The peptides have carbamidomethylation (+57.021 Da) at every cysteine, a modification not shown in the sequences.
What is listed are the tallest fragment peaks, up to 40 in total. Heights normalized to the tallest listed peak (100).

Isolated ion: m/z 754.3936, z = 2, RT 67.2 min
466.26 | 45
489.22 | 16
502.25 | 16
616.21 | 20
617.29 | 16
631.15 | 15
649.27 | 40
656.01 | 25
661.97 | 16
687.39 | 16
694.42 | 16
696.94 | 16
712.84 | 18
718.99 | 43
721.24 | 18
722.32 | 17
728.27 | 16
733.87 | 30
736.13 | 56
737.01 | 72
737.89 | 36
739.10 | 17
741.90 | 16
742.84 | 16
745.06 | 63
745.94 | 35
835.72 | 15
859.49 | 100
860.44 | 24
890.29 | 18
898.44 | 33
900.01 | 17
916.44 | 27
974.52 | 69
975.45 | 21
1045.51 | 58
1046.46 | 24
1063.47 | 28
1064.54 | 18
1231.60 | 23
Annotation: {"y4": 502.25, "y7": 859.49, "y8": 974.52, "y9": 1045.51, "y11": 1231.60, "y11^2": 616.21, "b6-18": 631.15, "b7-18": 728.27, "b6 or y5": 649.27, "prec-18^2": 745.06, "y7+i": 860.44, "y8+i": 975.45, "y9+i": 1046.46}
Peptide call: FESVADPLFNQLK (very high)
Chemical formula: C70H106N16O21 | Residues the ladder does not order: F1-E2, S3-V4, P7-F9, N10-K13

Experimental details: Proteins were subjected to digestion with trypsin. Fragment ions were generated by CID. Fragment masses are of low resolution, good to about 0.5 m/z.